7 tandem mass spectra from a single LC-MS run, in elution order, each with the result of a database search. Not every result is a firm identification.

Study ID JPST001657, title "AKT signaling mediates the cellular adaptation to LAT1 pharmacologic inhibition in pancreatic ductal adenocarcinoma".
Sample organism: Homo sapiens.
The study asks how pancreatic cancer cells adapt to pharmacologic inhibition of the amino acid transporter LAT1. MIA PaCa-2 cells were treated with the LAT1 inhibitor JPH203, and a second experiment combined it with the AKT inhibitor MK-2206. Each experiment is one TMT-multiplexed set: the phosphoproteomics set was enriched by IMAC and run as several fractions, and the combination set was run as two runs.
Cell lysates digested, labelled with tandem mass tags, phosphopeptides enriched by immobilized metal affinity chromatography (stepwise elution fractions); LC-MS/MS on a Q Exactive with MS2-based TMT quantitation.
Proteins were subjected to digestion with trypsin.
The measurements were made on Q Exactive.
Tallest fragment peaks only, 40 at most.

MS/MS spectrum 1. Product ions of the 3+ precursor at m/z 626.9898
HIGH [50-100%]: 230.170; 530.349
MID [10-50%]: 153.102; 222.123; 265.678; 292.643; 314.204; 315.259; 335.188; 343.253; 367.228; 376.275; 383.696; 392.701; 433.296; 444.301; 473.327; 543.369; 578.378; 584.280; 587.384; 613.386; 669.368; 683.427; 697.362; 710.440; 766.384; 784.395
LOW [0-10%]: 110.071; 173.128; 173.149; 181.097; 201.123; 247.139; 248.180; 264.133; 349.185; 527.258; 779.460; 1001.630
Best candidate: (tmt)-HC(cam)GLSLSST(ph)PPGK(tmt), more likely than not or (tmt)-HC(cam)GLSLS(ph)STPPGK(tmt), less likely or (tmt)-HC(cam)GLSLSS(ph)TPPGK(tmt), less likely
Peak annotations for the first candidate:
* 110.071 = imm. H
* 173.128 = LS-CO internal
* 201.123 = LS internal
* 230.170 = tag ion
* 264.133 = b2++
* 265.678 = y3++
* 292.643 = b3++
* 314.204 = y4++
* 349.185 = b4++
* 367.228 = b1
* 376.275 = y1
* 383.696 = b5-H2O++
* 392.701 = b5++
* 433.296 = y2
* 527.258 = b2
* 530.349 = y3
* 584.280 = b3
* 669.368 = a4
* 697.362 = b4
* 710.440 = y5-H3PO4
* 766.384 = b5-H2O
* 784.395 = b5

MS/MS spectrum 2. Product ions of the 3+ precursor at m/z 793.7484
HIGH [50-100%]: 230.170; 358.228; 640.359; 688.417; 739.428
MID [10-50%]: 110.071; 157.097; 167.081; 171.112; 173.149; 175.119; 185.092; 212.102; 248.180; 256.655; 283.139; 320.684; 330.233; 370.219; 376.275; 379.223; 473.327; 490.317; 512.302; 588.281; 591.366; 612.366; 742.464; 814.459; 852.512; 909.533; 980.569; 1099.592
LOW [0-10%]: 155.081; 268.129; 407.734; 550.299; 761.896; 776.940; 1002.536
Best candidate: (tmt)-QPGQVIGATTPSTGS(ph)PTNK(tmt), almost certain
Theoretical neutral mass: 2378.2249 Da
Peak annotations:
* 155.081 = PG internal
* 157.097 = PS-CO internal
* 167.081 = PS-H2O internal
* 171.112 = IG internal
* 185.092 = PS internal
* 230.170 = tag ion
* 283.139 = PGQ internal
* 330.233 = a1
* 358.228 = b1
* 376.275 = y1
* 379.223 = y5-H3PO4++
* 407.734 = y6-H3PO4++
* 490.317 = y2
* 512.302 = b3
* 550.299 = y9-H3PO4++
* 591.366 = y3
* 612.366 = a4
* 640.359 = b4
* 688.417 = y4
* 739.428 = b5
* 814.459 = y6-H3PO4
* 852.512 = b6
* 909.533 = b7
* 980.569 = b8
* 1002.536 = y8-H3PO4
* 1099.592 = y9-H3PO4

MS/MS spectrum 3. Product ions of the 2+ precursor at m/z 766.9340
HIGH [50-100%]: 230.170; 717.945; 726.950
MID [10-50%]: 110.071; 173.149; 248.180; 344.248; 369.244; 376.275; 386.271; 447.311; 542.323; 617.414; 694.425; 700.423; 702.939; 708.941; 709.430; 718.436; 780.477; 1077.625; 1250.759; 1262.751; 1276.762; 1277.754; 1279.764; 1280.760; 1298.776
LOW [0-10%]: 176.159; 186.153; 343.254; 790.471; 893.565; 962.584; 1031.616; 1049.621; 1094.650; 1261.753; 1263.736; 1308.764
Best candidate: (tmt)-RSS(ph)LYGIAK(tmt), highly likely or (tmt)-RS(ph)SLYGIAK(tmt), less likely
Theoretical neutral mass: 1531.8529 Da
Peak annotations for the first candidate:
* 230.170 = tag ion
* 376.275 = y1
* 386.271 = b1
* 447.311 = y2
* 542.323 = b3-H3PO4
* 617.414 = y4
* 717.945 = parent-H3PO4++
* 780.477 = y5
* 893.565 = y6
* 962.584 = y7-H3PO4
* 1049.621 = y8-H3PO4

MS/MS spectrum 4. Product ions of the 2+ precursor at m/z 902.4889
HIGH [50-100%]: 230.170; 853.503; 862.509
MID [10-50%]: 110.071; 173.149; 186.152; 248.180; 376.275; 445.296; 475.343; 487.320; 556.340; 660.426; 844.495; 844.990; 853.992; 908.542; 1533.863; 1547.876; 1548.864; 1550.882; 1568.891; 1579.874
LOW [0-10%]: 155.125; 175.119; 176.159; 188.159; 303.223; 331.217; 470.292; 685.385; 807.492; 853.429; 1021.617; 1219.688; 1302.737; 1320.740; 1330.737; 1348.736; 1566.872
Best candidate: (tmt)-TRS(ph)EITFGQVK(tmt), almost certain
Theoretical neutral mass: 1802.9697 Da
Peak annotations:
* 230.170 = tag ion
* 303.223 = a1
* 331.217 = b1
* 376.275 = y1
* 470.292 = b2-NH3
* 475.343 = y2
* 487.320 = b2
* 556.340 = b3-H3PO4
* 660.426 = y4
* 685.385 = b4-H3PO4
* 807.492 = y5
* 853.503 = parent-H3PO4++
* 908.542 = y6
* 1021.617 = y7
* 1219.688 = y9-H3PO4
* 1330.737 = b10-H3PO4

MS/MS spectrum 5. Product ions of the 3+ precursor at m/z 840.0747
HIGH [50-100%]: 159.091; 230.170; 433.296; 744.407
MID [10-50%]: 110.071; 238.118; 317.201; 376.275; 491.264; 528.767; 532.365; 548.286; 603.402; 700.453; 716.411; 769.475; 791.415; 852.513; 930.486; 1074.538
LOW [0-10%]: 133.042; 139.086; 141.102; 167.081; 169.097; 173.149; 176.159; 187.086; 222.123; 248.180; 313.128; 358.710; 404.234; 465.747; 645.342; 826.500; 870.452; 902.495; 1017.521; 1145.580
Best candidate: (tmt)-SSSGPVWSGASSAC(cam)TS(ph)PAVGK(tmt), highly likely
Theoretical neutral mass: 2517.1976 Da
Peak annotations:
* 133.042 = imm. C(cam)
* 141.102 = PA-CO internal
* 159.091 = imm. W
* 169.097 = PA internal
* 230.170 = tag ion
* 317.201 = b1
* 376.275 = y1
* 404.234 = b2
* 433.296 = y2
* 491.264 = b3
* 532.365 = y3
* 548.286 = b4
* 603.402 = y4
* 645.342 = b5
* 700.453 = y5
* 716.411 = a6
* 744.407 = b6
* 769.475 = y6-H3PO4
* 902.495 = a7
* 930.486 = b7
* 1017.521 = b8
* 1074.538 = b9
* 1145.580 = b10

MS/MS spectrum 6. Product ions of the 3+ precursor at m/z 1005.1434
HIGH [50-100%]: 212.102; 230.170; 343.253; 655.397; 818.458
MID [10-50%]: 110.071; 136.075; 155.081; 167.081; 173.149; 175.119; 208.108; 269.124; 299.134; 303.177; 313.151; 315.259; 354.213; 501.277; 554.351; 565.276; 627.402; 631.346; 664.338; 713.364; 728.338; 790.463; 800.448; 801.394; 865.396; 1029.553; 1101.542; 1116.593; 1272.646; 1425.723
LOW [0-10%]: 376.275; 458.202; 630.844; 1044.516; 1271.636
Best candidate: (tmt)-LPNTYPNSSS(ph)PGPGGLGGSVHYATM(ox)AR, about even or (tmt)-LPNTYPNSSSPGPGGLGGS(ph)VHYATM(ox)AR, less likely or (tmt)-LPNTYPNSS(ph)SPGPGGLGGSVHYATM(ox)AR, less likely
Peak annotations for the first candidate:
* 110.071 = imm. H
* 136.075 = imm. Y
* 155.081 = PG internal
* 175.119 = y1
* 212.102 = PN internal
* 230.170 = tag ion
* 269.124 = GPGG internal
* 299.134 = PNS internal
* 313.151 = PNT internal
* 315.259 = a1
* 343.253 = b1
* 501.277 = y5-CH4SO
* 554.351 = b3
* 565.276 = y5
* 627.402 = a4
* 655.397 = b4
* 664.338 = y6-CH4SO
* 728.338 = y6
* 790.463 = a5
* 800.448 = b5-H2O
* 801.394 = y7-CH4SO
* 818.458 = b5
* 865.396 = y7
* 1029.553 = b7
* 1044.516 = y10-CH4SO
* 1101.542 = y11-CH4SO
* 1116.593 = b8
* 1272.646 = b10-H3PO4
* 1425.723 = y15-CH4SO

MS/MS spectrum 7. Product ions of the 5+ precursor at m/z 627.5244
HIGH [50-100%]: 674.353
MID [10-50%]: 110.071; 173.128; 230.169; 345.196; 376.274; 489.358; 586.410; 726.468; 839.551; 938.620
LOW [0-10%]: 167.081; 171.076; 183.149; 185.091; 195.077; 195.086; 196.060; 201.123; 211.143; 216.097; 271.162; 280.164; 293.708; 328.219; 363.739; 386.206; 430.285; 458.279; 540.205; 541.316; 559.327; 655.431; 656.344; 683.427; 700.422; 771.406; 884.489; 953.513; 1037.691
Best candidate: (tmt)-DITDPLSLNTC(cam)TDEGHVVLAS(ph)PLK(tmt), almost certain
Theoretical neutral mass: 3132.5820 Da
Peak annotations:
* 110.071 = imm. H
* 173.128 = LS-CO internal
* 183.149 = PL-CO internal
* 195.086 = GH internal
* 201.123 = LS internal
* 211.143 = PL internal
* 216.097 = NT internal
* 230.169 = tag ion
* 293.708 = y3++
* 328.219 = y4-H3PO4++
* 345.196 = b1
* 363.739 = y5-H3PO4++
* 376.274 = y1
* 430.285 = a2
* 458.279 = b2
* 489.358 = y2
* 541.316 = b3-H2O
* 559.327 = b3
* 586.410 = y3
* 655.431 = y4-H3PO4
* 656.344 = b4-H2O
* 674.353 = b4
* 726.468 = y5-H3PO4
* 771.406 = b5
* 839.551 = y6-H3PO4
* 884.489 = b6
* 938.620 = y7-H3PO4
* 953.513 = b7-H2O
* 1037.691 = y8-H3PO4